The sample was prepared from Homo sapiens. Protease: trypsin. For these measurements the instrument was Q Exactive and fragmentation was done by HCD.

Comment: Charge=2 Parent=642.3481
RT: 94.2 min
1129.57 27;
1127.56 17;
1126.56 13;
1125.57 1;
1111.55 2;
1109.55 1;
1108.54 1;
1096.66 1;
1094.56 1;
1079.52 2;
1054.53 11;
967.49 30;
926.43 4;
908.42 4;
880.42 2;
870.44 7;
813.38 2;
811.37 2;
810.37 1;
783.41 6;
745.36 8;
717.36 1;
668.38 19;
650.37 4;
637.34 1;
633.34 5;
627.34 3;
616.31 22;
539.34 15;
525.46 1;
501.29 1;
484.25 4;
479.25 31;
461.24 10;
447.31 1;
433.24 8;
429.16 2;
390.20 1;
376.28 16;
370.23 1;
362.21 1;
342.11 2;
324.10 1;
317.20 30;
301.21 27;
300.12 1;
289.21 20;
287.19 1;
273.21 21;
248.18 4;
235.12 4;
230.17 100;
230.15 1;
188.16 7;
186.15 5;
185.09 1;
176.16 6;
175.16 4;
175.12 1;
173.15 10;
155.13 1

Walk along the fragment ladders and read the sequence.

Charge 2+ and m/z 642.3481 put the neutral mass of the precursor at 1282.682 Da.

The y ladder begins at 19.018 (water plus a proton) and is read from the C-terminus:
y1 376.28: +357.26 = K(+229.16)
y2 539.34: +163.06 = Y
y3 668.38: +129.04 = E
y4 783.41: +115.03 = D
y5 870.44: +87.03 = S
y6 967.49: +97.05 = P
What is left from the last y ion to MH+: 316.20 = S with the terminal +229.16

We read the b series from the N-terminus, starting from a proton (1.007):
b1 317.20: +316.19 = S with the terminal +229.16
b3 501.29: +184.09 = possibly P + S
b4 616.31: +115.02 = D
b5 745.36: +129.05 = E
b6 908.42: +163.06 = Y
From the final b ion to the whole peptide (MH+ minus water): 357.26 = K(+229.16)

Match = (+229.16)-SPSDEYK(+229.16), mass (calc.) = 1282.681 Da.

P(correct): 0.99
Identified fragments: tag ion at 230.17, a1+ at 289.21, internal PSD at 300.12, b1+ at 317.20, y1+ at 376.28, internal PSDE at 429.16, y6++ at 484.25, b3+ at 501.29, y2+ at 539.34, b4+ at 616.31, precursor-H2O++ at 633.34, y3-H2O+ at 650.37, y3+ at 668.38, a5+ at 717.36, b5+ at 745.36, y4+ at 783.41, y5+ at 870.44, a6+ at 880.42, b6+ at 908.42, y6+ at 967.49